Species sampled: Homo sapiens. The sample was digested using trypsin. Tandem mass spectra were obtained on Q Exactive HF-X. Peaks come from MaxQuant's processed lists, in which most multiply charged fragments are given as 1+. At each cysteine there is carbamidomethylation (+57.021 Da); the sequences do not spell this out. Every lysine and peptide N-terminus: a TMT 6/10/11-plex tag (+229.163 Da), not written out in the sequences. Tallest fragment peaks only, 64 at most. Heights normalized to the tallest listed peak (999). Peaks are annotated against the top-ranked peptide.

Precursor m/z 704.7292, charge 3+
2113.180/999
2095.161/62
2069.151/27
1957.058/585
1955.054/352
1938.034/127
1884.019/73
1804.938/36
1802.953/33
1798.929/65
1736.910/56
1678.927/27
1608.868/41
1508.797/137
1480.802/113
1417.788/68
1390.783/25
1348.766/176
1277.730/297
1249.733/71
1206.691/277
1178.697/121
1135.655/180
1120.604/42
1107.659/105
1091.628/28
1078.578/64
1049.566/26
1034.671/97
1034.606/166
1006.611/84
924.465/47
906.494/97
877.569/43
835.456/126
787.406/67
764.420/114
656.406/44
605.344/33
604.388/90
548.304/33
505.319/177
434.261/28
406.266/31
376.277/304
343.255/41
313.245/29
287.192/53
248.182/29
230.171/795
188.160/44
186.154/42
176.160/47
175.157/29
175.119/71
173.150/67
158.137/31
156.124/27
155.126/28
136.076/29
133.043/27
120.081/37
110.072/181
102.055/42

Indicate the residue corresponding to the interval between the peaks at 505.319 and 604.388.
The distance between the peaks is 99.069, which fits the residue mass of valine (V), 99.068.

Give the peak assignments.
102.055,immonium E
120.081,immonium F
133.043,immonium C(cam)
230.171,whole tag
287.192,b1
376.277,y1
406.266,a2
434.261,b2
505.319,y2
548.304,b3
604.388,y3
764.420,y4
835.456,y5
906.494,y6
1006.611,a5
1034.606,b5
1078.578,y8
1107.659,a6
1135.655,b6
1178.697,a7
1206.691,b7
1249.733,a8
1277.730,b8
1348.766,b9
1480.802,a10
1508.797,b10
1678.927,y11
1736.910,b12

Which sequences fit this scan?
GFNKETAAACVEK
Certainty: very strong

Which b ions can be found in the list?
b1, b2, b3, b5, b6, b7, b8, b9, b10 and b12.

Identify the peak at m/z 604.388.
You are looking at y3 at m/z 604.388, which corresponds to the last 3 residues (VEK), charge 1+.

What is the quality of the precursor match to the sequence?
The calculated m/z equals 704.7291; accordingly, the error equals +0.2 ppm.

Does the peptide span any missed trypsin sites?
1: after K4.